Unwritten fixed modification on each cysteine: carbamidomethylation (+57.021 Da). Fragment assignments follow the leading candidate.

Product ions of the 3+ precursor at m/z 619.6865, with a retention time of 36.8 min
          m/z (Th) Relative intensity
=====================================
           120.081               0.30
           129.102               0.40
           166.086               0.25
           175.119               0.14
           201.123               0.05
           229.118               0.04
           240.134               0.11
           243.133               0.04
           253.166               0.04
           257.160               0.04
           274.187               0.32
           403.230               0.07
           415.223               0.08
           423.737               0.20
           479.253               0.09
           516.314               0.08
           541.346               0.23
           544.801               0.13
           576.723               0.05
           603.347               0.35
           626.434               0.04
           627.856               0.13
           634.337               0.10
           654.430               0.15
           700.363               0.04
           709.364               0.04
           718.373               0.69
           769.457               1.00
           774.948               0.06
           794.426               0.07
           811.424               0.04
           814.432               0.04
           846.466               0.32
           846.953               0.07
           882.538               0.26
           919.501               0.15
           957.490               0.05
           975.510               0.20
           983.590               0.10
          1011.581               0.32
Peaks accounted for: 769.457 b7+ | 718.373 y6+ | 603.347 y5+ | 846.466 y7+ | 1011.581 b9+ | 274.187 y2+ | 882.538 b8+ | 541.346 b5+ | 423.737 y7++ | 975.510 y8+ | 654.430 b6+ | 175.119 y1+ | 627.856 b11++ | 544.801 y9++ | 983.590 a9+ | 479.253 y8-H2O++ | 516.314 y4+ | 415.223 y7-NH3++ | 403.230 y3+ | 794.426 y14++ | 201.123 int SL | 257.160 y2-NH3+ | 700.363 y6-H2O+ | 626.434 a6+ | 243.133 int LE | 253.166 b2-NH3+ | 229.118 int LD
Top hit: LRSALLDLEKDSLEVR, firm
Molecular formula: C80H141N23O27
Mass error: +0.5 ppm
Matched intensity: 76%
Bond coverage: 12 of 15
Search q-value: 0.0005
Precursor neutral mass: 1856.038 Da
Residues whose order the peaks leave open: L1-R2, S3-L5

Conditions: Digested with trypsin. Acquisition instrument: Orbitrap Fusion.